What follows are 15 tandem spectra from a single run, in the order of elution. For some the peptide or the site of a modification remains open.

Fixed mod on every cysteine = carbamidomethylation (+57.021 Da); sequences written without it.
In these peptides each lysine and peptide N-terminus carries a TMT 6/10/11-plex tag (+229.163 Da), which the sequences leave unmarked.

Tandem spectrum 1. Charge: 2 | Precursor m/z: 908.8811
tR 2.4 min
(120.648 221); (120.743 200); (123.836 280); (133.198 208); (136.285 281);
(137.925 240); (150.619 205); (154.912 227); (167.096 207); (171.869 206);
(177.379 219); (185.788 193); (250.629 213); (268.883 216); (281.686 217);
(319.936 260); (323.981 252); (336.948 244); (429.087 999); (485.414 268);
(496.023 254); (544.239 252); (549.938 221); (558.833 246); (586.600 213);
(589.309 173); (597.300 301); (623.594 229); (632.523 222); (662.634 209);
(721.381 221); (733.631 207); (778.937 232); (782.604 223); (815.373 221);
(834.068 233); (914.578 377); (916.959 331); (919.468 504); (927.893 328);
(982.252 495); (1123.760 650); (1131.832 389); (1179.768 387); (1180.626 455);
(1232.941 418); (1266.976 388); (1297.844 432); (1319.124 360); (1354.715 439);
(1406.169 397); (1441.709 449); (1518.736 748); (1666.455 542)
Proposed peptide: unassigned

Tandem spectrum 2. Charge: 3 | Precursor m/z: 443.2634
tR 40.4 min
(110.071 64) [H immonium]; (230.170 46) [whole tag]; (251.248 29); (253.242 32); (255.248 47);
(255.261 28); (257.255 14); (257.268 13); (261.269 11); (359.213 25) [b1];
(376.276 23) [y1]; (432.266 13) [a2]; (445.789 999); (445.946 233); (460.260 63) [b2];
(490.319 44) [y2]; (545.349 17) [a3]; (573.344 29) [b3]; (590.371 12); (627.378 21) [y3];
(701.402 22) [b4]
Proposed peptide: ETLQHNK 95%
Calculated mass: 1326.7661 Da
Order not fixed by the main ion series: none

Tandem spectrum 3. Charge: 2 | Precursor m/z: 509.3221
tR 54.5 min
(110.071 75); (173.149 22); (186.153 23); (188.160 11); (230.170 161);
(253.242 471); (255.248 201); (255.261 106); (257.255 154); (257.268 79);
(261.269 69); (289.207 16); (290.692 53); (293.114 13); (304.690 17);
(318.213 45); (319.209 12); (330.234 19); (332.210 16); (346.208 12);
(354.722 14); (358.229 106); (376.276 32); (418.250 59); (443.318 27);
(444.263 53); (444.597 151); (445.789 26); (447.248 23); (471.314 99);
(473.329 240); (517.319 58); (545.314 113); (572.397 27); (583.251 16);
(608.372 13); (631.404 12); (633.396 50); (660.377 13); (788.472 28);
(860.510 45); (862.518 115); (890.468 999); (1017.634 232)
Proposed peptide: no reliable match

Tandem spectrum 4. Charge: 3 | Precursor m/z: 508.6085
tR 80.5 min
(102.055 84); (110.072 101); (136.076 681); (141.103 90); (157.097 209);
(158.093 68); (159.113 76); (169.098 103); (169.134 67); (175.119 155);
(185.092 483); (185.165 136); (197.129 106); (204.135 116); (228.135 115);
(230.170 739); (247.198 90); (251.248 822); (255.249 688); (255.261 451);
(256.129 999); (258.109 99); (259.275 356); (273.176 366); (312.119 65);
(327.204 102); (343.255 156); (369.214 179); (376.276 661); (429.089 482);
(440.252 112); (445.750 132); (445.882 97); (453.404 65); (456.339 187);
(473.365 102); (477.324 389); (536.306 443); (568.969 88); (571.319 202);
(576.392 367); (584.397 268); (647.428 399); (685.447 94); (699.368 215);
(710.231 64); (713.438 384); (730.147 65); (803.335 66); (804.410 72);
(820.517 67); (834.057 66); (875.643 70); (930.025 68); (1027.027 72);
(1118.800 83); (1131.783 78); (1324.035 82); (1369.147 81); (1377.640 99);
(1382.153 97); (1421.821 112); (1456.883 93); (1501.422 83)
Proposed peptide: no confident match

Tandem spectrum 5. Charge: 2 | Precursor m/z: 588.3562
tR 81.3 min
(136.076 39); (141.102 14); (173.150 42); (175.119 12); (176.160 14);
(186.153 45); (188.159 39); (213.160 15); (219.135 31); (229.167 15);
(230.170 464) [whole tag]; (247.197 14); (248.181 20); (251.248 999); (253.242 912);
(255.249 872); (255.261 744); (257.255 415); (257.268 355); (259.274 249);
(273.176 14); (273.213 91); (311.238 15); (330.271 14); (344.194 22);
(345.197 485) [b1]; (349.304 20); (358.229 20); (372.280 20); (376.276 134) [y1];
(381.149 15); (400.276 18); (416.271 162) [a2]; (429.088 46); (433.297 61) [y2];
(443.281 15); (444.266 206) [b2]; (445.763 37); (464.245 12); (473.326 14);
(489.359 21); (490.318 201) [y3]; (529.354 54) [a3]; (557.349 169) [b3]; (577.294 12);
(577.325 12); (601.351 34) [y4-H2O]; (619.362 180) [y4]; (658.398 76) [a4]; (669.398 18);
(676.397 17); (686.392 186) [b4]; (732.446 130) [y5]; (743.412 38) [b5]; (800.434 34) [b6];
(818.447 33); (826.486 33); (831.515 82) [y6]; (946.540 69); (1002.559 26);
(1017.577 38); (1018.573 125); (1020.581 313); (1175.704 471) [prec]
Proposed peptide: DVLEGGK 95%
Calculated mass: 1174.6963 Da
Order not fixed by the main ion series: none

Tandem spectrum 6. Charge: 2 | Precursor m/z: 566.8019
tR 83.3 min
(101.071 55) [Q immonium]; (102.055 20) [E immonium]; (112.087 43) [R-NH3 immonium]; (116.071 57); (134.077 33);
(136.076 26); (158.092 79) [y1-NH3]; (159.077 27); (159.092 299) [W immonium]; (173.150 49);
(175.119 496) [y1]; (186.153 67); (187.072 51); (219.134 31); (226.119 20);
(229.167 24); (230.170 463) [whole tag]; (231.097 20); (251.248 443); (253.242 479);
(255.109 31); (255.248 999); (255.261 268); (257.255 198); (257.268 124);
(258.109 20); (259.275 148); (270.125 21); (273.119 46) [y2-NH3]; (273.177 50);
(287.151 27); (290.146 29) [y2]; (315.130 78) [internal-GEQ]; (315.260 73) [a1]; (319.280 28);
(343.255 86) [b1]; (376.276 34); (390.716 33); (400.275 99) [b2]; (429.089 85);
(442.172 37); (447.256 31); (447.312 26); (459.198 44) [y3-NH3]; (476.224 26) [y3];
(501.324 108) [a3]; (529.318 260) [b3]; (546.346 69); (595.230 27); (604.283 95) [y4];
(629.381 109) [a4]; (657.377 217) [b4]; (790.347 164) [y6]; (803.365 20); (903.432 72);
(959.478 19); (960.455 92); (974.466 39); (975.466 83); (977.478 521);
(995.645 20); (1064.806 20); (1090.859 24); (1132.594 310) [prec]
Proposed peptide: IGEQWDR 90%
Calculated mass: 1131.5876 Da
Order not fixed by the main ion series: none

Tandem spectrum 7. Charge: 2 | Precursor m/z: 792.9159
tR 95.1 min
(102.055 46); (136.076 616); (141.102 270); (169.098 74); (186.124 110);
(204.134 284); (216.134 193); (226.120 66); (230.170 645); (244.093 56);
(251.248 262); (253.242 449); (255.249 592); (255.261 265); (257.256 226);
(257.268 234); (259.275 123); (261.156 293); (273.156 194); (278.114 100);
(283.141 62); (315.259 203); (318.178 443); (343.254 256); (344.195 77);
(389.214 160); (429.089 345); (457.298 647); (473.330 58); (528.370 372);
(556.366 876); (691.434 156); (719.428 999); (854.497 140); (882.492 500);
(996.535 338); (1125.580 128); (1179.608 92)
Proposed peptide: no confident match

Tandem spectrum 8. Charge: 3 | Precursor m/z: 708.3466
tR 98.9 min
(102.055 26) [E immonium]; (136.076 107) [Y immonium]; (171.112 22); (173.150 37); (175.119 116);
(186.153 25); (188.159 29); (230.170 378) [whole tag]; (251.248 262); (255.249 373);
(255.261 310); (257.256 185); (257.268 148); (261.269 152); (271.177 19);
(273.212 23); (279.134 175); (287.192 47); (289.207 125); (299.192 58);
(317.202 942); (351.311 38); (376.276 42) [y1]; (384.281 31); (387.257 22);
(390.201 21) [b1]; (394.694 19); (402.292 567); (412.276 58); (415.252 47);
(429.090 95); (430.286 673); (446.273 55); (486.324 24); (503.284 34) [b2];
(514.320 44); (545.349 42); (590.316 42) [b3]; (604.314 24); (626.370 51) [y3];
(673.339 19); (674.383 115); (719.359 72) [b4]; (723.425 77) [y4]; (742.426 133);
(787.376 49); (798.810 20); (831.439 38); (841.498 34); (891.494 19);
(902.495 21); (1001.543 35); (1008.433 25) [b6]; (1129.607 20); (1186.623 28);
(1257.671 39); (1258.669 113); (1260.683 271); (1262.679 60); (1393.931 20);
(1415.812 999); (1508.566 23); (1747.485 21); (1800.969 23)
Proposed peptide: CISECEAGYTPSYK 85%; alternatively something else 15%
Calculated mass: 2122.0117 Da
Order not fixed by the main ion series: C5-E6, A7-T10, S12-Y13

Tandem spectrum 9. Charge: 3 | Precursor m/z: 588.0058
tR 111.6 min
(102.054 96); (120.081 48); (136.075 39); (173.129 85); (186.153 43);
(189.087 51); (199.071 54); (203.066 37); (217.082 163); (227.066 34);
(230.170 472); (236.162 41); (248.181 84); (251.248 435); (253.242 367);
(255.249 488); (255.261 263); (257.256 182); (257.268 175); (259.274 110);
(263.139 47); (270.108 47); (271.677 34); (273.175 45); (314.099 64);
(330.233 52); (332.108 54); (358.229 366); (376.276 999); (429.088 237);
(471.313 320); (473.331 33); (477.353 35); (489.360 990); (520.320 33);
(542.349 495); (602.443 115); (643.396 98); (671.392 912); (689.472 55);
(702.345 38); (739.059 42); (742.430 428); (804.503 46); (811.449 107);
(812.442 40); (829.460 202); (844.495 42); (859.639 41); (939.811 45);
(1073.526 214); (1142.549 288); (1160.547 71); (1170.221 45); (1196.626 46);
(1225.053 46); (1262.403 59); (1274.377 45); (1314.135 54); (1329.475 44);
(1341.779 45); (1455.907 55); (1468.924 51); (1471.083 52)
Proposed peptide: unidentified

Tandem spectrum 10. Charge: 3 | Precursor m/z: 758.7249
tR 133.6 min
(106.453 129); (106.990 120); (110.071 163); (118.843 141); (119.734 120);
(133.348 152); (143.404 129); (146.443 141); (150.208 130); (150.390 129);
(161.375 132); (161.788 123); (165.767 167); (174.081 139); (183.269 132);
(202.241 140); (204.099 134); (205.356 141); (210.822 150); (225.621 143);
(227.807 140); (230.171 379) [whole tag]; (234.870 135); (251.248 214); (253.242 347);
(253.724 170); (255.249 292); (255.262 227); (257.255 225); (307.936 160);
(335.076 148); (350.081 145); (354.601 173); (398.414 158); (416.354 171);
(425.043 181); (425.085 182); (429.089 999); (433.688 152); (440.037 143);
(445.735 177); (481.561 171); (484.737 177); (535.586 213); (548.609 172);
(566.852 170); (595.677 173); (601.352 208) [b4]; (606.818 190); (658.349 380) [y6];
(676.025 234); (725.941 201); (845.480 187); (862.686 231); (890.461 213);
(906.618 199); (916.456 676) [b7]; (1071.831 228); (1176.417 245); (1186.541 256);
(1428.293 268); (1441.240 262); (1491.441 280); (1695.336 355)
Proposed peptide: ISGNEADLSLCNLSEVPAR 55%; alternatively something else 45%

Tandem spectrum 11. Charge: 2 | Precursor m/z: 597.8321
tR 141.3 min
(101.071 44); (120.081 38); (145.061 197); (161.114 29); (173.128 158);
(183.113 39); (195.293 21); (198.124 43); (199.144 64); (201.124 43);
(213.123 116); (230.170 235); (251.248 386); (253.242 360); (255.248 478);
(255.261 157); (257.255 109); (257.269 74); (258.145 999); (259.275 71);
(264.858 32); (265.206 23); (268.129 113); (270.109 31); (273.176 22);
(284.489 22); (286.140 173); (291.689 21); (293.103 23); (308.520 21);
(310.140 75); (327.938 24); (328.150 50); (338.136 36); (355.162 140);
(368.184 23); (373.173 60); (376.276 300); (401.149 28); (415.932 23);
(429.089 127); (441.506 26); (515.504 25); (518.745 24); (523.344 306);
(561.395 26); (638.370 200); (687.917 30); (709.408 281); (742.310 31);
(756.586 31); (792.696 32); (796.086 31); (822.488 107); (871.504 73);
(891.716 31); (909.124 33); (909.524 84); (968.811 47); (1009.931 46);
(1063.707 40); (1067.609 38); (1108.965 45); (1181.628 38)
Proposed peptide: none found

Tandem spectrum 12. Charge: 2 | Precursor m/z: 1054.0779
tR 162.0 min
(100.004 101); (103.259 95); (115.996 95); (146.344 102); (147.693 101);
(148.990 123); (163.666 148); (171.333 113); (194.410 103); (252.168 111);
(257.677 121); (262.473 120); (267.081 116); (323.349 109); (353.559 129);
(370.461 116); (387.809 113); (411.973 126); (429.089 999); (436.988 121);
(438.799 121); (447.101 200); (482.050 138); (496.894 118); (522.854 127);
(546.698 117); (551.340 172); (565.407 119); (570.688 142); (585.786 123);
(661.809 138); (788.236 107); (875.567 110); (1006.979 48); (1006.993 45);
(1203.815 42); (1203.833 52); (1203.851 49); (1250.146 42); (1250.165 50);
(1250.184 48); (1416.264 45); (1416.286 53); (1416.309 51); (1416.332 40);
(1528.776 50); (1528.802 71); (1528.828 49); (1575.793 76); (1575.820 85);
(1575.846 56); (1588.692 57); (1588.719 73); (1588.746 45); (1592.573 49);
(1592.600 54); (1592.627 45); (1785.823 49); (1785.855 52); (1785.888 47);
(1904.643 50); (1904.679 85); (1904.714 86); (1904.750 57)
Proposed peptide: not identified

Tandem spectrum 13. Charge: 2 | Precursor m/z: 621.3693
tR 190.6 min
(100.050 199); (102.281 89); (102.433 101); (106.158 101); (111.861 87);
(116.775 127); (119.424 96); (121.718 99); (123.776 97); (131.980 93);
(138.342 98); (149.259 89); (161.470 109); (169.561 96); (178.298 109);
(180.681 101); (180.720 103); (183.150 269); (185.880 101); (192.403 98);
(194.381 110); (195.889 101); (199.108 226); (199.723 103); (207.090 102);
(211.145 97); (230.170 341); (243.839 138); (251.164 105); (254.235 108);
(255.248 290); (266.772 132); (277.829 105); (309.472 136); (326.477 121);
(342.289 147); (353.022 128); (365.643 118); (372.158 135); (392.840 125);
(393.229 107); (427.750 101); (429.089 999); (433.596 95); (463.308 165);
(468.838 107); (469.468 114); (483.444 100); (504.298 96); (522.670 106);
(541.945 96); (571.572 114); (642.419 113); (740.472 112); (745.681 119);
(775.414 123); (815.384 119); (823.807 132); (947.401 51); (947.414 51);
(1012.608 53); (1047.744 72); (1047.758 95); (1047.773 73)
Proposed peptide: unidentified

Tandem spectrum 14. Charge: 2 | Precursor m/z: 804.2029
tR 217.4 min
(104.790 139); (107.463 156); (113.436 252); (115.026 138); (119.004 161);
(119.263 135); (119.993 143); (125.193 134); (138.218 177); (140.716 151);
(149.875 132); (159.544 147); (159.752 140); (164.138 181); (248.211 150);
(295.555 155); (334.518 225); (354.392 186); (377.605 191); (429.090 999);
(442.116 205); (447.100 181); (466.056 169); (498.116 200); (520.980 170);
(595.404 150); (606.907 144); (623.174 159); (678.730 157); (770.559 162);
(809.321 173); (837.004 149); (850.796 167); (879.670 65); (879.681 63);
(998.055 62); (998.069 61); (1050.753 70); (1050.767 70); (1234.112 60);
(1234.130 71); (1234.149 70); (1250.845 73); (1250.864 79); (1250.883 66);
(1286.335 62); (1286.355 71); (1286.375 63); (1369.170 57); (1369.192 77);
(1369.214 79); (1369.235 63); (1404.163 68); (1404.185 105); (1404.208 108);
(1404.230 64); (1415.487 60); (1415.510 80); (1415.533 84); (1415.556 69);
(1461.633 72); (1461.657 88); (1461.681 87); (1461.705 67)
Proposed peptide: unknown

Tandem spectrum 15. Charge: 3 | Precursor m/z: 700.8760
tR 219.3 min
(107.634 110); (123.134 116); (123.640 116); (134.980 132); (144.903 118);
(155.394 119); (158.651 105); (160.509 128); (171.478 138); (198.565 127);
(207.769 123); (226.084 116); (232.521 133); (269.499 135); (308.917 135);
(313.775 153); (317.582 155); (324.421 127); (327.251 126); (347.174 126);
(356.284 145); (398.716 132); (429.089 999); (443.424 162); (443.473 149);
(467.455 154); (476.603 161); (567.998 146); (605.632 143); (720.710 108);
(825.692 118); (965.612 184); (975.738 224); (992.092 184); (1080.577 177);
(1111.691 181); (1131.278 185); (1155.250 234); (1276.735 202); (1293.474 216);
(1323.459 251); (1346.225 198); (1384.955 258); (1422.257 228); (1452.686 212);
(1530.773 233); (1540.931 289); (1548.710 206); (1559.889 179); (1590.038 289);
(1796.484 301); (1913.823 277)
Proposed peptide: no reliable match

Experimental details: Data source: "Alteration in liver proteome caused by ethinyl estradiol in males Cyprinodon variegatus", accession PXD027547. Sample organism: Cyprinodon variegatus. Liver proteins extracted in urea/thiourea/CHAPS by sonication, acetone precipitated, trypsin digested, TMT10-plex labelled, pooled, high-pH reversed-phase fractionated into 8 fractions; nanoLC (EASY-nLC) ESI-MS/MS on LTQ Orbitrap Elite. Protease for the digest: trypsin. The instrument in this experiment was LTQ Orbitrap Elite.